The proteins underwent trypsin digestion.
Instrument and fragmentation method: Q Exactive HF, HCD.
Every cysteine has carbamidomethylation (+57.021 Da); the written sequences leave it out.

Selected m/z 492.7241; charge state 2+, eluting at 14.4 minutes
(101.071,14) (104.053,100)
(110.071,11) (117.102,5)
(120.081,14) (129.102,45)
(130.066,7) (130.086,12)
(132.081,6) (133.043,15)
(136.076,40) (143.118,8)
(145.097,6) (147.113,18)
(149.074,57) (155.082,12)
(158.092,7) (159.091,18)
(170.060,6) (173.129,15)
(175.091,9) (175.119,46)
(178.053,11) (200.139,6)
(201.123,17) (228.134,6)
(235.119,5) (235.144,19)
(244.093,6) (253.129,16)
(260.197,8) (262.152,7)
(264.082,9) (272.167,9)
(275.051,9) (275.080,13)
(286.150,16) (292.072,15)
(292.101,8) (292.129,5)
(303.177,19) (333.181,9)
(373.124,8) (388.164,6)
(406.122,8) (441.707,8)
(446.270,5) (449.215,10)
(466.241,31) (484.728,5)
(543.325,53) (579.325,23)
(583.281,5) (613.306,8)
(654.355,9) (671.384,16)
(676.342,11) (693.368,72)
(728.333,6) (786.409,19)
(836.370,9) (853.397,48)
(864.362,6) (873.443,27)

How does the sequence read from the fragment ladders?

With m/z 492.7241 and charge 2+, the precursor has a neutral mass of 983.434 Da.

y series from the C-terminal end, starting value H2O + H+ (19.018):
y1 175.119: +156.101 = R
y2 303.177: +128.058 = Q
y3 466.241: +163.064 = Y
y4 579.325: +113.084 = L/I
y5 693.368: +114.043 = N
y6 853.397: +160.029 = C(+57.02)
Difference between MH+ and the last y ion: 131.04 = M

Peptide: MCNLYQR | calculated mass: 983.432 Da. The steps do not tell L from I, so the letters chosen there are not shown by the ladders.

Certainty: 99%
Identified fragments:
175.119 → y1
303.177 → y2
466.241 → y3
579.325 → y4
693.368 → y5
853.397 → y6
406.122 → b3
158.092 → y1-NH3
286.150 → y2-NH3
449.215 → y3-NH3
676.342 → y5-NH3
836.370 → y6-NH3
264.082 → a2
200.139 → NL-CO internal
228.134 → NL internal
275.080 → CN internal
292.129 → YQ internal
388.164 → CNL internal
101.071 → Imm-Q
104.053 → Imm-M
133.043 → Imm-C(cam)
136.076 → Imm-Y